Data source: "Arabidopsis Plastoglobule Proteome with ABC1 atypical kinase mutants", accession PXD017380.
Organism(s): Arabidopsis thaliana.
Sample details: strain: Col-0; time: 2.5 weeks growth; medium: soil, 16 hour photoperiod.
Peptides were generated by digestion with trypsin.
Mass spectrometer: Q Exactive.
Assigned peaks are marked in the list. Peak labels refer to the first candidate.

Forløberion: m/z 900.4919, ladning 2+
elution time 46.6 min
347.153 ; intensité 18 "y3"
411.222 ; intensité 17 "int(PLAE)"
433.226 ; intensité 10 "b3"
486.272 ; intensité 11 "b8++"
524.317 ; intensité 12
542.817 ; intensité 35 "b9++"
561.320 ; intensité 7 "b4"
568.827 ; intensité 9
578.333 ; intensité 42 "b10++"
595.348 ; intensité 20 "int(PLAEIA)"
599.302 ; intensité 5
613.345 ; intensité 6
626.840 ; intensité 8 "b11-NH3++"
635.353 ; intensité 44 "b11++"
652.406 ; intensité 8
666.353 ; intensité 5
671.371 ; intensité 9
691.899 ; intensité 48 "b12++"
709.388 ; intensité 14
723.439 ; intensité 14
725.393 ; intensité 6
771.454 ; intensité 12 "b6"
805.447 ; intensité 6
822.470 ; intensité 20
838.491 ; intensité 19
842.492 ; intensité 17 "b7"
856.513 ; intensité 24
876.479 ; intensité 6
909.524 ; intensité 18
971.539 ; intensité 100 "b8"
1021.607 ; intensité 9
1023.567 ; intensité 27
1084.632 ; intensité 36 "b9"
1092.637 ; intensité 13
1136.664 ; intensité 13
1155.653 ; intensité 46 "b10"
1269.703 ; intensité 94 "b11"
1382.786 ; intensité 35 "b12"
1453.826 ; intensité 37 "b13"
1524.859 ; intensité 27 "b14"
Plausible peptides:
- FVWKPLAEIANLAAQE, 99%
PTMs: none
Formula: C85H130N20O23
Error: +4.2 ppm
Bonds covered: 11 of 15
Protein: NAD(P)H-quinone oxidoreductase subunit N, chloroplastic (ndhN, Q9LVM2)
Residues: 194-209
Precursor neutral mass: 1798.969 Da
Order not shown by the fragments: F1-W3, P5-L6, Q15-E16